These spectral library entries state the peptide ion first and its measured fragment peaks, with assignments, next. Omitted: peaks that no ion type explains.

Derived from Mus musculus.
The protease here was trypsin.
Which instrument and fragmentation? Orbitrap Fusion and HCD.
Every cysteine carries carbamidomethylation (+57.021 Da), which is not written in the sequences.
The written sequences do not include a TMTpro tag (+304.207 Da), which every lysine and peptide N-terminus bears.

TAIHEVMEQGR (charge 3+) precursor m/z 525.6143
{110.072, 100} [imm H]
{158.093, 8} [y1-NH3]
{175.120, 24} [y1]
{305.217, 18} [intact tag]
{364.228, 20} [b4^2+]
{406.265, 13} [b1]
{428.748, 17} [b5^2+]
{477.304, 41} [b2]
{489.245, 11} [y4]
{493.233, 13} [y8^2+]
{562.393, 16} [a3]
{590.387, 65} [b3]
{620.285, 14} [y5]
{719.354, 39} [y6]
{848.397, 40} [y7]
{985.457, 13} [y8]
Confidence in the match: confident, 99%

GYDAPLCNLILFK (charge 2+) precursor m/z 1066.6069
{305.216, 22} [intact tag]
{451.324, 74} [y1]
{598.308, 22} [int(PLCNL)]
{598.391, 37} [y2]
{640.330, 100} [b3]
{711.370, 66} [b4]
{711.478, 36} [y3]
{1195.573, 38} [b8]
Confidence in the match: confident, 99%

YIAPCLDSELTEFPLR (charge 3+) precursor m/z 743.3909
{102.055, 4} [imm E]
{120.081, 6} [imm F]
{136.076, 5} [imm Y]
{175.119, 14} [y1]
{183.149, 6} [int(PL-CO)]
{199.071, 4} [int(SE-H2O)]
{211.145, 6} [int(PL)]
{217.083, 6} [int(SE)]
{230.096, 11} [int(PC-CO)]
{246.128, 5} [int(CL-CO)]
{258.091, 19} [int(PC)]
{271.176, 4} [y2-NH3]
{274.124, 3} [int(CL)]
{305.215, 9} [intact tag]
{368.230, 12} [y3-NH3]
{371.176, 4} [int(PCL)]
{385.257, 17} [y3]
{389.150, 3} [int(CLD)]
{440.284, 10} [a1]
{468.279, 37} [b1]
{486.203, 23} [int(PCLD)]
{515.300, 4} [y4-NH3]
{532.325, 25} [y4]
{553.368, 5} [a2]
{581.364, 43} [b2]
{624.401, 3} [a3]
{652.401, 100} [b3]
{661.368, 13} [y5]
{762.416, 28} [y6]
{875.499, 21} [y7]
{881.494, 5} [a5]
{909.486, 12} [b5]
{1004.539, 6} [y8]
{1091.574, 11} [y9]
{1092.573, 14} [y9 13C]
{1137.599, 5} [b7]
{1206.599, 14} [y10]
{1319.681, 6} [y11]
{1320.690, 9} [y11 13C]
Confidence in the match: confident, 99%